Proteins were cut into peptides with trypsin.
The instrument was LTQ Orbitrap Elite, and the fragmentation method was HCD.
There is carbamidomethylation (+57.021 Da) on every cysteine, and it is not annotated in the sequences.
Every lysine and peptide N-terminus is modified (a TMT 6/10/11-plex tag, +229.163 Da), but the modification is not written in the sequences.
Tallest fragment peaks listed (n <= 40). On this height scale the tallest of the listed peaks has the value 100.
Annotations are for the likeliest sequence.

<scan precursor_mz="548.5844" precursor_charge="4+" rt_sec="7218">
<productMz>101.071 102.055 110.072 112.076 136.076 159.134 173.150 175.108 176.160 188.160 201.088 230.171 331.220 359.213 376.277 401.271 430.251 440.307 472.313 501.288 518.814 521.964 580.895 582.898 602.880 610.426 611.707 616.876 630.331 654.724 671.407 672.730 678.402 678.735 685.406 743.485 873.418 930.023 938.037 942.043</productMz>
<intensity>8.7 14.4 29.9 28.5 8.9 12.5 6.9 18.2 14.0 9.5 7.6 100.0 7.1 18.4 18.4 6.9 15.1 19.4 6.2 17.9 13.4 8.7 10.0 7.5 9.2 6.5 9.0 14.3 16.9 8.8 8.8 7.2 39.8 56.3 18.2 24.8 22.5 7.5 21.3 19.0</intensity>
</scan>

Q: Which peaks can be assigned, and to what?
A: y1 (376.277); y4 2+ (610.426); y5 3+ (440.307); y10 3+ (611.707); b1 (359.213); b2 (430.251); b3 (501.288); b4 (630.331); b6 (873.418); a1 (331.220); imm. Q (101.071); imm. E (102.055); intact tag (230.171)

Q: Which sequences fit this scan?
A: EAAEQDVEKKK - 0.99

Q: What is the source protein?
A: Large ribosomal subunit protein eL13 (Rpl13, P47963), residues 201 to 211.